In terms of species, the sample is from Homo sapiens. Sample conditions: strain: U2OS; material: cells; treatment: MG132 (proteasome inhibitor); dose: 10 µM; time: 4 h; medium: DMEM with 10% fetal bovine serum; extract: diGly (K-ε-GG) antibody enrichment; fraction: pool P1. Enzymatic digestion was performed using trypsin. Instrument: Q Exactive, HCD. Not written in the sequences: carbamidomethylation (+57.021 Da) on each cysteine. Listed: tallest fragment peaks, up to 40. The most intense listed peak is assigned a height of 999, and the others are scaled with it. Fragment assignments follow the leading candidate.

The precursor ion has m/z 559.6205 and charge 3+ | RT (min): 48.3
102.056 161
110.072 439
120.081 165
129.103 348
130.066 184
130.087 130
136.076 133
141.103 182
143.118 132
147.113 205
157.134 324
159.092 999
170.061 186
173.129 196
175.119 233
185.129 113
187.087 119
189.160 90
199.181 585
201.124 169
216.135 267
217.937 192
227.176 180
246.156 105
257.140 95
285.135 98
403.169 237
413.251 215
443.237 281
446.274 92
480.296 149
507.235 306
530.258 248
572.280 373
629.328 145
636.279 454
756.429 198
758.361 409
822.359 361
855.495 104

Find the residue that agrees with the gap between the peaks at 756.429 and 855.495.
Observed difference: 99.066. Matching residue: valine (V). Residue mass: 99.068.

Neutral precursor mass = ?
Taking the proton mass 1.00728 off the m/z and then multiplying by 3 gives 1675.840 Da.

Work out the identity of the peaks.
159.09 W immonium, 199.18 a2+, 636.28 y5+, 758.36 y6-CH4SO+, 572.28 y5-CH4SO+, 822.36 y6+, 507.24 y4+, 443.24 y4-CH4SO+, 530.26 internal K(+114.04)SEA, 403.17 y6-NH3++, 175.12 y1+, 756.43 b6+, 227.18 b2+, 102.06 E immonium, 246.16 y2+, 855.50 b7+

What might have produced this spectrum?
LIK(+114.04)SEAVWENM(+15.99)AR (confidence 99%)

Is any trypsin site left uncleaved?
Zero.

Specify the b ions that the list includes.
b2, b6 and b7.

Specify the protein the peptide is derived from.
Intraflagellar transport protein 140 homolog (IFT140, Q96RY7), residues 797 to 809.